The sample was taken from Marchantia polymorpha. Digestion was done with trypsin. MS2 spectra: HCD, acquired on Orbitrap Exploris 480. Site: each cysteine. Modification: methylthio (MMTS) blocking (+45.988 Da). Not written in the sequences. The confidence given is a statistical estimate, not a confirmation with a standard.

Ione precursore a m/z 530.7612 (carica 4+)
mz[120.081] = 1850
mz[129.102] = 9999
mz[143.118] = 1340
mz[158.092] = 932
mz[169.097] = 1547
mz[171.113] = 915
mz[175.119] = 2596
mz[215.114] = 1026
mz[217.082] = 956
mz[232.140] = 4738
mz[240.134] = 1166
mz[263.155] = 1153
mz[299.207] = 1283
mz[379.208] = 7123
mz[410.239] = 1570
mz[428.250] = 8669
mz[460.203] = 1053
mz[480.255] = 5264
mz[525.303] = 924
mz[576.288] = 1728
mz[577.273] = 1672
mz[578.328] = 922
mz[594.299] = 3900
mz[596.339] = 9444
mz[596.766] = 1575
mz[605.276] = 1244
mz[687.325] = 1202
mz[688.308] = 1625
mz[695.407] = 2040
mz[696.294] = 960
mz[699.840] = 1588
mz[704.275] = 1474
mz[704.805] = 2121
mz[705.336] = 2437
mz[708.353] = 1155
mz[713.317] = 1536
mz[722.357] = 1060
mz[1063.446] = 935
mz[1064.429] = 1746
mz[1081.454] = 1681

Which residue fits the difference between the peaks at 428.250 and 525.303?
A difference of 97.053 is observed; it matches proline (P), residue mass 97.053.

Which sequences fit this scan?
KAVEPAVSEKDEDQNTFGR
Assignment confidence: almost certain
Close rivals: none

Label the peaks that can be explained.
{"immonium F": 120.081, "internal AV-CO": 143.118, "y1-NH3": 158.092, "internal PA": 169.097, "internal AV": 171.113, "y1": 175.119, "y2-NH3": 215.114, "internal SE": 217.082, "y2": 232.140, "b5++": 263.155, "b3": 299.207, "y3": 379.208, "b4-H2O": 410.239, "b4": 428.250, "internal SEKD": 460.203, "y4": 480.255, "b5": 525.303, "y5-H2O": 576.288, "y5-NH3": 577.273, "b6-H2O": 578.328, "y5": 594.299, "b6": 596.339, "y10-NH3++": 596.766, "y10++": 605.276, "b7": 695.407, "b13++": 699.840, "y12-NH3++": 704.805, "y6-NH3": 705.336, "y12++": 713.317, "y6": 722.357, "y9-H2O": 1063.446, "y9-NH3": 1064.429, "y9": 1081.454}

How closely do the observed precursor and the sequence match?
The mass error is -1.2 ppm, as the calculated m/z is 530.7618.

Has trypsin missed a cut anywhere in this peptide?
The count is 2, after K1 and K10.

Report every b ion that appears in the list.
b3, b4, b5, b6, b7 and b13.